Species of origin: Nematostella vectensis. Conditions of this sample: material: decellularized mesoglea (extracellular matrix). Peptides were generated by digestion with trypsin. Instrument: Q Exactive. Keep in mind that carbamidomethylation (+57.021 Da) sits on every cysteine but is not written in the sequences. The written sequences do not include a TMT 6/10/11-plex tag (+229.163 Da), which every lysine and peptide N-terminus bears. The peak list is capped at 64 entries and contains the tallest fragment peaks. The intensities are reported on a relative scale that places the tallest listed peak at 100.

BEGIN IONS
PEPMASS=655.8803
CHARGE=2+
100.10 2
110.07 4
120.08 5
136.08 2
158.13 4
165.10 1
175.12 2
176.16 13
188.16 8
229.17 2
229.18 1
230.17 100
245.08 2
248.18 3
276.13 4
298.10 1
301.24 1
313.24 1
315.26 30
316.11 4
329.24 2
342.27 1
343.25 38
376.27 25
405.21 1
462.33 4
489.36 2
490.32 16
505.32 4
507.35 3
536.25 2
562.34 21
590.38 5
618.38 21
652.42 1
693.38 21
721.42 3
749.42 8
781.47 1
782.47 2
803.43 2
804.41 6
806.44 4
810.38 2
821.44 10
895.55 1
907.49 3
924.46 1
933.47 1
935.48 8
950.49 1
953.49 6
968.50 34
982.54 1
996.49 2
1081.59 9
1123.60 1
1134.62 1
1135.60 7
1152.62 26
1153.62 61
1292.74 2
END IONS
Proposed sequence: IFQMGEK 0.99
Chemical formula: C54[13C]8H101N11[15N]2O15S; Theoretical neutral mass: 1309.7470 Da; Precursor error: -0.7 ppm; Backbone bonds with an ion: 6 of 6; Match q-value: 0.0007; Precursor neutral mass: 1309.746 Da; Order taken from the database: none
Peak identities:
immonium F	120.08
tag ion	230.17
internal FQ	276.13
a1	315.26
b1	343.25
y1	376.27
a2	462.33
b2	490.32
y2	505.32
y3	562.34
a3	590.38
b3	618.38
y4	693.38
a4	721.42
b4	749.42
y5-H2O	803.43
y5-NH3	804.41
b5	806.44
y5	821.44
a6	907.49
b6	935.48
y6-H2O	950.49
y6	968.50